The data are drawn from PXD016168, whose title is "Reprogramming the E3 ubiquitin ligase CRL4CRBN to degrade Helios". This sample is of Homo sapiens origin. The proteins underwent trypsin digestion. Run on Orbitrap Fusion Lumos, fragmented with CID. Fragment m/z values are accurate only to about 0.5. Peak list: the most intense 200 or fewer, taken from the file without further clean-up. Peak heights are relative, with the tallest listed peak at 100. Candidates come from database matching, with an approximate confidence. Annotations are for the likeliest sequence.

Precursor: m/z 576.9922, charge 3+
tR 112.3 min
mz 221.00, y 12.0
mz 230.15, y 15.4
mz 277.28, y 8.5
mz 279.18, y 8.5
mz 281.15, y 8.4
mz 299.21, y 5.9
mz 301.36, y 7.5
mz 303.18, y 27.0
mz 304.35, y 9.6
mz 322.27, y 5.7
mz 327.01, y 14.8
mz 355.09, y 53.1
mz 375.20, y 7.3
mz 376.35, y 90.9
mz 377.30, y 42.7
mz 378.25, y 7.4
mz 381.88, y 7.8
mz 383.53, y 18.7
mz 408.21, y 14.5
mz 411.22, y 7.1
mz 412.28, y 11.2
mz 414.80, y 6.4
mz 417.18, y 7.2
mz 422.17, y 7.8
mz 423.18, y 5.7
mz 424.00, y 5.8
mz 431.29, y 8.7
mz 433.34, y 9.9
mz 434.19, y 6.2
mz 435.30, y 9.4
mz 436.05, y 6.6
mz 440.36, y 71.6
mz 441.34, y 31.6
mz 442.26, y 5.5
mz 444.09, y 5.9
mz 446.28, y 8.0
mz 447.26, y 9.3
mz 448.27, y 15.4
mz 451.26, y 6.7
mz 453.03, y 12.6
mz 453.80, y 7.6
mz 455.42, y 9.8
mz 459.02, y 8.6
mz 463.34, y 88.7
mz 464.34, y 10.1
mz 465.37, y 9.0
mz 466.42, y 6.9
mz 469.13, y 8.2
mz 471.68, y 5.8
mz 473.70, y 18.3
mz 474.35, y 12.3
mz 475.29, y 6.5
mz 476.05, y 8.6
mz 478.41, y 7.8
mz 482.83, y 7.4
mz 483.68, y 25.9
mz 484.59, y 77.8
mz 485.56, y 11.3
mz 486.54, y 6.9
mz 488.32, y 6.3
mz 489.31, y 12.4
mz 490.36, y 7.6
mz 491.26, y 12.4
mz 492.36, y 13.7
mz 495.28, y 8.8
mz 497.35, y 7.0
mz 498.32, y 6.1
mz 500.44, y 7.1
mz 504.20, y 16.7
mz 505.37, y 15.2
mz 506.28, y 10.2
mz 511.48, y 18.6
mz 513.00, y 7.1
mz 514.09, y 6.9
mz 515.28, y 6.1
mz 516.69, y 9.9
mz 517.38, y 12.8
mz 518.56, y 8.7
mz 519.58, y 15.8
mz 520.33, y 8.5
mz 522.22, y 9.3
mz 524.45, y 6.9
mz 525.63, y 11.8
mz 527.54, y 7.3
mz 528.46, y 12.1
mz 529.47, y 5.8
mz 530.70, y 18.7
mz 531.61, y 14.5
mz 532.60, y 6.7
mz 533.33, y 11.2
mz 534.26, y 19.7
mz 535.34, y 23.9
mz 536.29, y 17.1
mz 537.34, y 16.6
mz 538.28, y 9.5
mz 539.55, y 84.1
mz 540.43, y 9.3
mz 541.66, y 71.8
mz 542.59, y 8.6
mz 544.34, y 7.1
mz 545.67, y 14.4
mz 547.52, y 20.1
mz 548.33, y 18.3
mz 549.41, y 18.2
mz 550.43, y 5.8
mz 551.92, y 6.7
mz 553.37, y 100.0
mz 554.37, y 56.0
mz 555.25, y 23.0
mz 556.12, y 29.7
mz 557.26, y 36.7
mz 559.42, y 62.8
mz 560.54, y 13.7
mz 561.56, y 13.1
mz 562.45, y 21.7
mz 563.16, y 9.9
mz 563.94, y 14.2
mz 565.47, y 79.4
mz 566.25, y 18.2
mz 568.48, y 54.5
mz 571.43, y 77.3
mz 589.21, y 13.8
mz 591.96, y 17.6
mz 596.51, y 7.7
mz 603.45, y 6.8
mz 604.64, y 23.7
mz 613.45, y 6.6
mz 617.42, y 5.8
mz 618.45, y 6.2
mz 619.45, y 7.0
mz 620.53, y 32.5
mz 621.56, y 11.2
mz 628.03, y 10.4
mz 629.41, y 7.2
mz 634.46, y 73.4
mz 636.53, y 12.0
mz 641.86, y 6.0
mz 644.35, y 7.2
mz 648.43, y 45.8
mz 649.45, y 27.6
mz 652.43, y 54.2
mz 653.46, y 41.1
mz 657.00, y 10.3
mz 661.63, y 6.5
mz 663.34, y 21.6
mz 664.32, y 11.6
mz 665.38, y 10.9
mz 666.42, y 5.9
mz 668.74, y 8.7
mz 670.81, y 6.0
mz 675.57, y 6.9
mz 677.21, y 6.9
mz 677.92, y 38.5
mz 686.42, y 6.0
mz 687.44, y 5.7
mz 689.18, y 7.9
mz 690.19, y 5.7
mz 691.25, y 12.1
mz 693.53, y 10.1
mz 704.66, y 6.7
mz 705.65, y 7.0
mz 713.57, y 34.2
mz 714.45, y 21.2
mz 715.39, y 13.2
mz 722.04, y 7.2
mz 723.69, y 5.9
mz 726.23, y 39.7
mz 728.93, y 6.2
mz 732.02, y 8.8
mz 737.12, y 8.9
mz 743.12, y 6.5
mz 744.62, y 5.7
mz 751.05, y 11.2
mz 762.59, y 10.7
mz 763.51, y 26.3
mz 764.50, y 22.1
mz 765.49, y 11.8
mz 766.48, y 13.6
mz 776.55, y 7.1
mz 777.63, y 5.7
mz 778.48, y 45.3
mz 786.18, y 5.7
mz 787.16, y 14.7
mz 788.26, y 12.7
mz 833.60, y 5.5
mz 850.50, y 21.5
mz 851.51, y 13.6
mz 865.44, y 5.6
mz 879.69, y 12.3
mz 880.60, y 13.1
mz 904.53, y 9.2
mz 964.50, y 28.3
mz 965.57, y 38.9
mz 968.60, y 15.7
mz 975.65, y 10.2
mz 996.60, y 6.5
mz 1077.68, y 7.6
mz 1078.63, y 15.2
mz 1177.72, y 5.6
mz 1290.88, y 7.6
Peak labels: 303.18 y2, 553.37 y4, 652.43 y5, 383.53 y6(2+), 879.69 y7, 541.66 y9(2+), 301.36 b1, 448.27 b2, 648.43 b4, 763.51 b5, 850.50 b6, 964.50 b7, 1077.68 b8, 539.55 b8(2+), 634.46 y5-18, 517.38 b3-18, 440.36 y3 or y7(2+), 535.34 b3 or y4-18, 571.43 prec-18(3+), 851.51 b6 13C
Putative peptide: (tmt)-AFSLN(deam)SNLVLHQR
Posterior probability: 90%
Lower-ranked matches: (tmt)-AFSLNSN(deam)LVLHQR [5%]
The peaks do not settle the modification site.
Elemental formula: C74[13C]4H126N21[15N]O22; Precursor error: +1.5 ppm; Bonds covered: 9 of 12; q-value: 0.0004; Species: Homo sapiens; Observed mass: 1727.955 Da; Residues the ladder does not order: S3-L4, L10-H11, Q12-R13